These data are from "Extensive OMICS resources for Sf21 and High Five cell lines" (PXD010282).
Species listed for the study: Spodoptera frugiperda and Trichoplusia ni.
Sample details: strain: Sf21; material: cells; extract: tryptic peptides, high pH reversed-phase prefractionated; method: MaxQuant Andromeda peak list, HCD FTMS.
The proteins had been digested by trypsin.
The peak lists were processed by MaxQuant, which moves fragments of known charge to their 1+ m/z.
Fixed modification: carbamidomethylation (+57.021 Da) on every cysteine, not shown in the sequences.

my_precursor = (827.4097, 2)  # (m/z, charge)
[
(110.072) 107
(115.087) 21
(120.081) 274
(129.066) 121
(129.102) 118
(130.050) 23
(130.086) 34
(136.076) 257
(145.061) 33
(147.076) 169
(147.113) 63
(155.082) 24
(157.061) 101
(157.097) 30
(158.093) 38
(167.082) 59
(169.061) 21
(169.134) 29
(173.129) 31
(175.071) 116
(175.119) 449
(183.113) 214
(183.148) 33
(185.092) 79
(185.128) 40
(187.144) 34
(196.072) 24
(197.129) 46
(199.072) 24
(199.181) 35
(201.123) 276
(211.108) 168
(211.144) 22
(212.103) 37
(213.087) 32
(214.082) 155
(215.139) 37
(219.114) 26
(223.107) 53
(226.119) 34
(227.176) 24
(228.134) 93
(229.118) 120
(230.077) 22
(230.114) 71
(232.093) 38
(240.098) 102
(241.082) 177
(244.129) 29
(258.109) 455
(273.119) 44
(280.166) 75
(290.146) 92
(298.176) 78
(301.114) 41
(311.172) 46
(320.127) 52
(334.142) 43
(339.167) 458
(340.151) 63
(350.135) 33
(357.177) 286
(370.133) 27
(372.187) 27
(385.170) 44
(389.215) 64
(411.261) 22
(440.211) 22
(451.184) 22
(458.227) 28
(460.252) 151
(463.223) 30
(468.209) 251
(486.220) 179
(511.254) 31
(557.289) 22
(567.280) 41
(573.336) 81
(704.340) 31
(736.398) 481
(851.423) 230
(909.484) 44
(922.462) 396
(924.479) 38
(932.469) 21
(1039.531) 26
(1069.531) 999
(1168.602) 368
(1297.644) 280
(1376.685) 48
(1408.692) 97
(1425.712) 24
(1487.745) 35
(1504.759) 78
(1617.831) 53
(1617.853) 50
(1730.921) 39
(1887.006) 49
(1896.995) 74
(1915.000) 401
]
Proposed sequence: EVQEVFADYLAVDR
Certainty: very strong
Theoretical neutral mass: 1652.8046 Da; Precursor mass error: +0.1 ppm; Bond coverage: 12 of 13; Order not shown by the fragments: E1-V2
Assigned peaks: 175.119 is y1; 290.146 is y2; 389.215 is y3; 460.252 is y4; 573.336 is y5; 736.398 is y6; 851.423 is y7; 922.462 is y8; 1069.531 is y9; 1168.602 is y10; 1297.644 is y11; 1425.712 is y12; 229.118 is b2; 357.177 is b3; 486.220 is b4; 158.093 is y1-17; 273.119 is y2-17; 372.187 is y3-17; 211.108 is b2-18; 339.167 is b3-18; 340.151 is b3-17; 468.209 is b4-18; 567.280 is b5-18; 201.123 is a2; 458.227 is a4; 185.128 is int(LA); 219.114 is int(FA); 228.134 is int(VQ); 230.114 is int(QE-28); 240.098 is int(QE-18); 258.109 is int(QE); 334.142 is int(FAD); 350.135 is int(ADY); 120.081 is immonium F; 136.076 is immonium Y